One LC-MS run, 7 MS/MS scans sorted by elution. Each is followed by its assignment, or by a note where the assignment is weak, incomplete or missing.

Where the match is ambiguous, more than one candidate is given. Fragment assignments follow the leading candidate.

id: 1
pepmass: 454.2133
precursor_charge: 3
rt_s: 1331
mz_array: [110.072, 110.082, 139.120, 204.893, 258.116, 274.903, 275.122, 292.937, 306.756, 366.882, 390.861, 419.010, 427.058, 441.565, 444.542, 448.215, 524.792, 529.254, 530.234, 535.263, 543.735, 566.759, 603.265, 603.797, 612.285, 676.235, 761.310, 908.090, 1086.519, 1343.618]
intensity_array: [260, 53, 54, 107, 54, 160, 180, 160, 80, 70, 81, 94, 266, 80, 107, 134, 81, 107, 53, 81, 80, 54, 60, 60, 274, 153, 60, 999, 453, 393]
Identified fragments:
* 1086.52 = y9
* 612.29 = y10(2+)
* 275.12 = b2
* 676.24 = b5
* 448.22 = precursor-18(3+)
* 110.07 = H immonium
Best hit: HHPEHLSGRPR with a potassium ion in place of a proton (+37.956 Da) (unlocalised) [uncertain]
Precursor neutral mass: 1359.618 Da

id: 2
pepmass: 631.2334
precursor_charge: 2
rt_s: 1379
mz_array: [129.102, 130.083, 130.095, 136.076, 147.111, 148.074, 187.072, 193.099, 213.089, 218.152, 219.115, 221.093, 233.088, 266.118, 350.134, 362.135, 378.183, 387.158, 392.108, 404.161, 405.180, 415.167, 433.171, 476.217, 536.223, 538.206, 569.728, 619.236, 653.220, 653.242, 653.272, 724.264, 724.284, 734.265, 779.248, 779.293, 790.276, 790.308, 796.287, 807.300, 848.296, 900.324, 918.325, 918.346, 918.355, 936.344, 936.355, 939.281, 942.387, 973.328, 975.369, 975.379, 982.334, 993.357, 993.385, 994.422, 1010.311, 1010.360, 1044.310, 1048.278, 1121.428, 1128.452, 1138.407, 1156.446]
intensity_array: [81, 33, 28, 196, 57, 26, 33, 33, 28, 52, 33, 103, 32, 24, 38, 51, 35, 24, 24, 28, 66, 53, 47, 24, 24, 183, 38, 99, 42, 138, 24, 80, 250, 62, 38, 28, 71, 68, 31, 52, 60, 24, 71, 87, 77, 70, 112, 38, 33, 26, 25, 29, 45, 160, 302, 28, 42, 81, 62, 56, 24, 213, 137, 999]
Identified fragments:
* 147.11 = y1
* 218.15 = y2
* 378.18 = y3
* 653.24 = y5
* 724.28 = y6
* 221.09 = b2
* 350.13 = b3
* 538.21 = b4
* 724.26 = b6
* 1044.31 = b8
* 129.10 = y1-18
* 193.10 = a2
* 392.11 = int C(cam)C(cam)A
* 136.08 = Y immonium
Best hit: YGEM(cam)ADC(cam)C(cam)AK [favoured]
Precursor neutral mass: 1260.452 Da

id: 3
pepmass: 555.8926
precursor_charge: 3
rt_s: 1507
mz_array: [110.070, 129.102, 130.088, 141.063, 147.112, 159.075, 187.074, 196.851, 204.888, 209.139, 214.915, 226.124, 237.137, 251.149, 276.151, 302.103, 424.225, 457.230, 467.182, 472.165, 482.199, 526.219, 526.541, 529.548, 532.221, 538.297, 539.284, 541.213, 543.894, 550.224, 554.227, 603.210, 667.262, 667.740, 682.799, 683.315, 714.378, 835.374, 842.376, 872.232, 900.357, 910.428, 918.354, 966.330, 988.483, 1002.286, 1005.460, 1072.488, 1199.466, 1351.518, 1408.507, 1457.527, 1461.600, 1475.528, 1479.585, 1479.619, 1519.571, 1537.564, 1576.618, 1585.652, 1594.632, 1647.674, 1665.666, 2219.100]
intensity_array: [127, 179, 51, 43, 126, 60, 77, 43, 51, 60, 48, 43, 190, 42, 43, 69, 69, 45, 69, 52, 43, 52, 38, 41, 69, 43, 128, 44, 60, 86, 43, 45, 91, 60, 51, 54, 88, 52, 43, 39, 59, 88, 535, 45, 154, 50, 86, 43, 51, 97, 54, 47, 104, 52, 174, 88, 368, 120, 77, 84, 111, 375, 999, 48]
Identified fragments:
* 147.11 = y1
* 554.23 = y9(2+)
* 682.80 = y11(2+)
* 1479.62 = y12
* 1594.63 = y13
* 532.22 = y13(3+)
* 187.07 = b2
* 302.10 = b3
* 603.21 = b10(2+)
* 667.74 = b11(2+)
* 1519.57 = b13
* 129.10 = y1-18
* 130.09 = y1-17
* 1461.60 = y12-18
* 1576.62 = y13-18
* 159.08 = a2
* 550.22 = precursor-17(3+)
Best hit: ADDKETC(cam)FAEEGKK and a calcium ion in place of two protons (+37.947 Da), position not fixed by the fragments [probable]
Precursor neutral mass: 1664.656 Da

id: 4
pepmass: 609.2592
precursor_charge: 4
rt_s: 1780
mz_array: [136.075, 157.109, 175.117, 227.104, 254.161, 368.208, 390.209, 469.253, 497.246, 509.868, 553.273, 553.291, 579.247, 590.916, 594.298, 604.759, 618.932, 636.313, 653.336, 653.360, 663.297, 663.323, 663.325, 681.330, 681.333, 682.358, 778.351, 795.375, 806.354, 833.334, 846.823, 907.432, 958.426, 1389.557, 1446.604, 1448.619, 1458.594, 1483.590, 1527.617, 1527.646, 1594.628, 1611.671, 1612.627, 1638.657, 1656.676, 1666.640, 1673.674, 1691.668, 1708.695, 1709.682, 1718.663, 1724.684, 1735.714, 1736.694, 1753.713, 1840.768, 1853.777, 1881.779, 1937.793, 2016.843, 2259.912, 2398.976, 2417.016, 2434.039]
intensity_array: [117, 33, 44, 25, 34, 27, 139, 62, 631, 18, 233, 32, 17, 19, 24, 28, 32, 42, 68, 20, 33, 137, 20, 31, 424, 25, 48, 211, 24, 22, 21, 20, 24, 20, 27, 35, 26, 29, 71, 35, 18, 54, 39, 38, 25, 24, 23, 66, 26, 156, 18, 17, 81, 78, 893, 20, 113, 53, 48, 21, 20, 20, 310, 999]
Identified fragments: none
Best hit: unidentified
Precursor neutral mass: 2433.008 Da

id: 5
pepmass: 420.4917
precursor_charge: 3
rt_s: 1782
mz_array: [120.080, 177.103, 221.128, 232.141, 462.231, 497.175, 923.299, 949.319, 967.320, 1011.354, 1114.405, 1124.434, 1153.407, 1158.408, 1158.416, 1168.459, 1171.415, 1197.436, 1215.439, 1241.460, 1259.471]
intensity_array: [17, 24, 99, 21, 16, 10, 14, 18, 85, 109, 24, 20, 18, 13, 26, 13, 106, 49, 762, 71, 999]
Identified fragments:
* 232.14 = y2
* 1011.35 = y8
* 1158.42 = y9
* 497.18 = y8-18(2+)
* 221.13 = a2
* 1259.47 = precursor
* 120.08 = F immonium
Best hit: TFYSC(cam)TTEGR and a calcium ion in place of two protons (+37.947 Da), position not fixed by the fragments [uncertain]
Precursor neutral mass: 1258.453 Da

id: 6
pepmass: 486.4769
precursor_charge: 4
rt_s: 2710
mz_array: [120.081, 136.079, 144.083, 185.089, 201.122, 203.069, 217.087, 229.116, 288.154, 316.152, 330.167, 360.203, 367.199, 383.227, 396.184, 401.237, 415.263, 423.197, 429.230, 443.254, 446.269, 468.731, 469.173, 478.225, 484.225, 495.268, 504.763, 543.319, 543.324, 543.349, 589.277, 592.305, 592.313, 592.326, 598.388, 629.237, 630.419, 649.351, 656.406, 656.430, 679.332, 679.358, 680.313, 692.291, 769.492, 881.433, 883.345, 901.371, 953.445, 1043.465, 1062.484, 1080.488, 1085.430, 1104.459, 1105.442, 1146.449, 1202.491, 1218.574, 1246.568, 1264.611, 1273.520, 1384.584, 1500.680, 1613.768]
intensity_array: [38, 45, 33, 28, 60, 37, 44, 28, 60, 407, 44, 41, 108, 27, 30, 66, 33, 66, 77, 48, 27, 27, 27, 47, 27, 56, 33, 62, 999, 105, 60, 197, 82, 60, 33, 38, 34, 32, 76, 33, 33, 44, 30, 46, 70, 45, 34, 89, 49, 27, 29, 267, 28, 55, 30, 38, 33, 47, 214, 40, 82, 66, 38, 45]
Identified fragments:
* 367.20 = y3
* 592.31 = y5
* 679.33 = y6
* 1202.49 = y11
* 1273.52 = y12
* 1500.68 = y14
* 1613.77 = y15
* 201.12 = b2
* 330.17 = b3
* 443.25 = b4
* 1080.49 = b10
* 478.23 = y4-17
* 1085.43 = y10-18
* 1384.58 = y13-17
* 692.29 = y13-18(2+)
* 1062.48 = b10-18
* 1246.57 = b12-18
Best hit: LSELVQAVSDPSSPQYGK and a calcium ion in place of two protons (+37.947 Da), position not fixed by the fragments [probable]
Precursor neutral mass: 1941.878 Da

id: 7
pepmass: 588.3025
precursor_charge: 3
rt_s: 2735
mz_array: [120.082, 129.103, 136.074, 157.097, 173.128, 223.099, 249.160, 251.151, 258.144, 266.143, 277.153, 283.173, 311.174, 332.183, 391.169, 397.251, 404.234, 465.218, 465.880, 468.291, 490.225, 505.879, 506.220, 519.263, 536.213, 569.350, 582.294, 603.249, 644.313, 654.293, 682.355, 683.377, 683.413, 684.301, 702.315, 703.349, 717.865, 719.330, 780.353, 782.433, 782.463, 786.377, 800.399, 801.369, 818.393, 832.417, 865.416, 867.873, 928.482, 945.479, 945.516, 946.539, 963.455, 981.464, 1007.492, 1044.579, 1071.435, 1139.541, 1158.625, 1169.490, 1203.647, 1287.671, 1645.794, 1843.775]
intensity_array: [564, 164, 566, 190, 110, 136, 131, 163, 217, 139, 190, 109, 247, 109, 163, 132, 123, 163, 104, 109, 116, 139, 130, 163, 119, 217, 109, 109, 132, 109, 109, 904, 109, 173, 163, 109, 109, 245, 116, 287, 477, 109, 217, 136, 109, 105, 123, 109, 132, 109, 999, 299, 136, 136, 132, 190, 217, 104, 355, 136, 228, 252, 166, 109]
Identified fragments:
* 397.25 = y3
* 468.29 = y4
* 569.35 = y5
* 683.38 = y6
* 782.46 = y7
* 945.52 = y8
* 1044.58 = y9
* 1158.63 = y10
* 1287.67 = y11
* 717.87 = y12(2+)
* 832.42 = y15(2+)
* 157.10 = b2
* 258.14 = b3
* 719.33 = b7
* 818.39 = b8
* 981.46 = b9
* 928.48 = y8-17
* 311.17 = b4-18
* 702.32 = b7-17
* 800.40 = b8-18
* 801.37 = b8-17
* 963.46 = b9-18
* 129.10 = a2
* 582.29 = precursor-18(3+)
* 251.15 = int HL
* 490.23 = int FENV
* 506.22 = int ENVY
* 120.08 = F immonium
* 136.07 = Y immonium
Best hit: VGTAFENVYVNTAHLK [favoured]
Precursor neutral mass: 1761.886 Da

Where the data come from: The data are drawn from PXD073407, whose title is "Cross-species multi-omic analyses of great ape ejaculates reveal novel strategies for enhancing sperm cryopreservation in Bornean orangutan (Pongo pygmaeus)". The study covers Pan troglodytes and Pongo pygmaeus. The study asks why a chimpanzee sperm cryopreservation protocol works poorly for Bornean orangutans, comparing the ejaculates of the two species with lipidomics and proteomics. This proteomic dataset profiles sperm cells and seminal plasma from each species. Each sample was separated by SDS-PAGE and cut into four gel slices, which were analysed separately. Recorded for this sample: material: seminal plasma. The proteins underwent trypsin digestion. Instrument | Orbitrap Fusion.